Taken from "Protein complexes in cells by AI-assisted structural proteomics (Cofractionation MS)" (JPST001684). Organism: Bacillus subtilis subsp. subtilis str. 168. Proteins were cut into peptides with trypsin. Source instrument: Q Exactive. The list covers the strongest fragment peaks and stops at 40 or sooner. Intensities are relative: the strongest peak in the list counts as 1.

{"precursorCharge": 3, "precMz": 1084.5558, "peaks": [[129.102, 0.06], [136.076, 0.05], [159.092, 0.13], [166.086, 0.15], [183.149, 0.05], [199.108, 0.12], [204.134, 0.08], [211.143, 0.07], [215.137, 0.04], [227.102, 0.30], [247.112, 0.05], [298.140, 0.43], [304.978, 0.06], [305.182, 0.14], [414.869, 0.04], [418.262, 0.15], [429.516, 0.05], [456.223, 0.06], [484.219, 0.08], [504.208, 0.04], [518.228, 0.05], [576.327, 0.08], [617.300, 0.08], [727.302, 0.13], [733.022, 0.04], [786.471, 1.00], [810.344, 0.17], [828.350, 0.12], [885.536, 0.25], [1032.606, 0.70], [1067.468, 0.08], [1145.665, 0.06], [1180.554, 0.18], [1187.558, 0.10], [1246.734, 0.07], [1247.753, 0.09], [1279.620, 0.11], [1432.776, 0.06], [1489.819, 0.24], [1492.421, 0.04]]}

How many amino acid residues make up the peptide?
30 amino acid residues.

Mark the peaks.
y2	204.134
y3	305.182
y4	418.262
y6	576.327
y8	786.471
y9	885.536
y10	1032.606
y12	1246.734
y15	1489.819
b2	247.112
b4	504.208
b5	617.300
b9	1067.468
b10	1180.554
b11	1279.620
y1-H2O	129.102
internal PL-CO	183.149
internal PE-CO	199.108
internal PL	211.143
internal LT	215.137
internal PE	227.102
internal PEA	298.140
internal PEAW	484.219
internal M[Oxidation]QEL	518.228
Imm-Y	136.076
Imm-W	159.092

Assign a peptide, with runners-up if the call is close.
VM[Oxidation]QELTEYGLVPEAWGGETIFVPLSALTGK
Probability: 0.99